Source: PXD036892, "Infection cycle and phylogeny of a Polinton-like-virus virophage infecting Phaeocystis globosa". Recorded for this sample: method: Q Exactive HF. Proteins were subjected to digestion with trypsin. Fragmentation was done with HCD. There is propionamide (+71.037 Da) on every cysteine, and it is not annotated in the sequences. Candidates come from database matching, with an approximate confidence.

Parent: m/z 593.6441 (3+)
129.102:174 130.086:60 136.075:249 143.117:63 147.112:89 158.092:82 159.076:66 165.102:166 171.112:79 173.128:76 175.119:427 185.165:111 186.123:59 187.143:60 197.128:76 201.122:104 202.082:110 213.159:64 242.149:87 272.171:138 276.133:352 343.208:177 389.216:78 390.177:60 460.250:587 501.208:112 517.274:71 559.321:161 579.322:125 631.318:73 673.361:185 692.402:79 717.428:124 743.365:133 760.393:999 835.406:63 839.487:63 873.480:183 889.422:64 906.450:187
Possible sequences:
* FQIQGFNAISNVGLDR: 99%
Modified residues: none
Elemental formula: C79H123N23O24
Monoisotopic mass: 1777.9111 Da
Precursor error: -0.4 ppm
Cleavages seen: 10 of 15
Stretches of unproven order: F1-Q2, G5-N7, G13-D15
Fragment ions:
143.12 → int. GL-CO
158.09 → y1-NH3
171.11 → int. GL
173.13 → int. IS-CO
175.12 → y1
201.12 → int. IS
202.08 → int. SN
242.15 → int. QI
276.13 → b2
389.22 → b3
390.18 → int. GFNA
460.25 → y4
517.27 → b4
559.32 → y5
673.36 → y6
743.37 → y7-NH3
760.39 → y7
835.41 → b7
873.48 → y8
889.42 → b8-NH3
906.45 → b8